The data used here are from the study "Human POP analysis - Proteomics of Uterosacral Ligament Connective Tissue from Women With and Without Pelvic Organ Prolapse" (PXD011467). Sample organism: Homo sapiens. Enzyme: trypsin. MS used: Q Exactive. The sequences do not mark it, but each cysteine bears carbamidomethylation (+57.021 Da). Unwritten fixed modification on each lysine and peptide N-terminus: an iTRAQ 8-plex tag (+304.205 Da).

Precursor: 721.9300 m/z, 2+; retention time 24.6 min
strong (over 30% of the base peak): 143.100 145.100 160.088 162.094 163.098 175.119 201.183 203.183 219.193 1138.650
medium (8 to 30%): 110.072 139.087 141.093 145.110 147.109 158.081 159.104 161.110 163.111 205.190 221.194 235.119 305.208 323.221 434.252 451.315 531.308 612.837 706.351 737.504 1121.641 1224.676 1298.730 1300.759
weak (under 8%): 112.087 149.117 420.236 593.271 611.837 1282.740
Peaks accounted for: 175.12: y1+ +R; 593.27: y5+; 706.35: y6+ +L; 737.50: b1+ +K; 112.09: immonium R-NH3
Sequence: KLTGMER
Conf.: probable, 90%
PTMs: only the fixed ones
Elemental formula: C48[13C]14H111N17[15N]2O17S
Error: -5.7 ppm
From protein: Spectrin beta chain, non-erythrocytic 1 (SPTBN1, Q01082)